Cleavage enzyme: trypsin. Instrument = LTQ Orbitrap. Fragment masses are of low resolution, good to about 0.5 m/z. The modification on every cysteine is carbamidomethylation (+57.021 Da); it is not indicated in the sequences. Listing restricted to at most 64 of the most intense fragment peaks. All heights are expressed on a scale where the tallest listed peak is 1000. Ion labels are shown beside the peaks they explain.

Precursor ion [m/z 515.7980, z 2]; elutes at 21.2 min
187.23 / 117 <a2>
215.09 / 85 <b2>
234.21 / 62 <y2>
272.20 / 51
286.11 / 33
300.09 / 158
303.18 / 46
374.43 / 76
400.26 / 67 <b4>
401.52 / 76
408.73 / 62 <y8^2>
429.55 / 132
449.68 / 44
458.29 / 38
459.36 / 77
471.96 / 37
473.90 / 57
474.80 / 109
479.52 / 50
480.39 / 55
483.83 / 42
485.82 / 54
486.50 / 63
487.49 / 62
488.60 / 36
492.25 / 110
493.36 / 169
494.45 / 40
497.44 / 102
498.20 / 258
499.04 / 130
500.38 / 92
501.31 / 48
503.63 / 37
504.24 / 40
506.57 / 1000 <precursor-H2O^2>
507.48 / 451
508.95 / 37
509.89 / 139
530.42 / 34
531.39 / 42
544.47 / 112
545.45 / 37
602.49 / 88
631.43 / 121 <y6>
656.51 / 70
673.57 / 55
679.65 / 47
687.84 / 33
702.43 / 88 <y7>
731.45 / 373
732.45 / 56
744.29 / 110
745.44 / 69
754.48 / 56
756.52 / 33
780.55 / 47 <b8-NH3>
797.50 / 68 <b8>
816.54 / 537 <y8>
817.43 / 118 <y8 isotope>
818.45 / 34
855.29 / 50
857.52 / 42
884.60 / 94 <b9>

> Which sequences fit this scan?
TLNAGQVISK (95%)

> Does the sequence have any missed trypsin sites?
No missed sites.

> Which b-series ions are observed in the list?
b2, b4, b8 and b9.

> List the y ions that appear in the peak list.
y2, y6, y7 and y8.